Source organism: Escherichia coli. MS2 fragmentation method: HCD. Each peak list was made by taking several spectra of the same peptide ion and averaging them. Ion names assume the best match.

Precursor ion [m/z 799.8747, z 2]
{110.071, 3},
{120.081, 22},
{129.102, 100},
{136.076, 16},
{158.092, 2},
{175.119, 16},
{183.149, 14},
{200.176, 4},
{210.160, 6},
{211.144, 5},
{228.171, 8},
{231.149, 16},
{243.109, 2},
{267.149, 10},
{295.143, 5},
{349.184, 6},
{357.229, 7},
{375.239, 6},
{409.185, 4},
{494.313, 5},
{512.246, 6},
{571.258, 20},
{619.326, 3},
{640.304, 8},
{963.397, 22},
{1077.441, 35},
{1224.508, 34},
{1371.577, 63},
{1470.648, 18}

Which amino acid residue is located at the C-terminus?
The residue is arginine (R).

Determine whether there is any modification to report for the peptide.
Yes: carbamidomethylation on C7.

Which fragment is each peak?
120.081 = imm(F), 136.076 = imm(Y), 158.092 = y1-NH3+, 175.119 = y1+, 200.176 = a2+, 210.160 = b2-H2O+, 211.144 = b2-NH3+, 228.171 = b2+, 267.149 = int(FF-CO), 295.143 = int(FF), 349.184 = y3+, 357.229 = b3-H2O+, 375.239 = b3+, 409.185 = int(FFN), 512.246 = y4+, 619.326 = b5-NH3+, 640.304 = y5+, 963.397 = y7+, 1077.441 = y8+, 1224.508 = y9+, 1371.577 = y10+, 1470.648 = y11+

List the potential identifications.
  KVFFNYC(cam)QYSSR: almost certain, 99%

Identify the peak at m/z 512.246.
At m/z 512.246: y4+, corresponding to the last 4 residues (YSSR), charge 1+.

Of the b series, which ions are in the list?
b2 and b3.